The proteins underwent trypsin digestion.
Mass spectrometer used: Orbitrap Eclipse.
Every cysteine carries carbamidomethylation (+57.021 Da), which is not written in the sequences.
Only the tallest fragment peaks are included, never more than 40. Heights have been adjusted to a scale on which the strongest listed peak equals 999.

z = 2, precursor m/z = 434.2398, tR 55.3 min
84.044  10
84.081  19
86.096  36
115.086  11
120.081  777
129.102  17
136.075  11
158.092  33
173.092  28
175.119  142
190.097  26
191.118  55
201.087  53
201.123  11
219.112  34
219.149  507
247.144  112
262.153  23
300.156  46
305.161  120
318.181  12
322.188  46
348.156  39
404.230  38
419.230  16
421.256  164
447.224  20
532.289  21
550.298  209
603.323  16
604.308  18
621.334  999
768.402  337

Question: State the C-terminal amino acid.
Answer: Arginine, written R.

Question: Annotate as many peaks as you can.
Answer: 175.119 [y1] | 322.188 [y2] | 421.256 [y3] | 550.298 [y4] | 621.334 [y5] | 768.402 [y6] | 247.144 [b2] | 318.181 [b3] | 447.224 [b4] | 158.092 [y1-NH3] | 305.161 [y2-NH3] | 404.230 [y3-NH3] | 532.289 [y4-H2O] | 603.323 [y5-H2O] | 604.308 [y5-NH3] | 219.149 [a2] | 419.230 [a4] | 173.092 [int(AE-CO)] | 191.118 [int(FA-CO)] | 201.087 [int(AE)] | 219.112 [int(FA)] | 300.156 [int(AEV)] | 348.156 [int(FAE)] | 84.044 [immonium E-H2O] | 120.081 [immonium F]

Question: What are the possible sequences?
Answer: VFAEVFR
Posterior probability: 99%

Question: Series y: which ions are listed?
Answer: y1, y2, y3, y4, y5 and y6.

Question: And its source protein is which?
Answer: Methyltransferase type 11 domain-containing protein (KIW84_035182, A0A9D4Y325, Pisum sativum), residues 169 to 175 (not unique: other genes encoding it, 1).

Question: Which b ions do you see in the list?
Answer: b2, b3 and b4.

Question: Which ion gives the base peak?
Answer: Peak at m/z 621.334, assigned y5: the last 5 residues (AEVFR), charge 1+.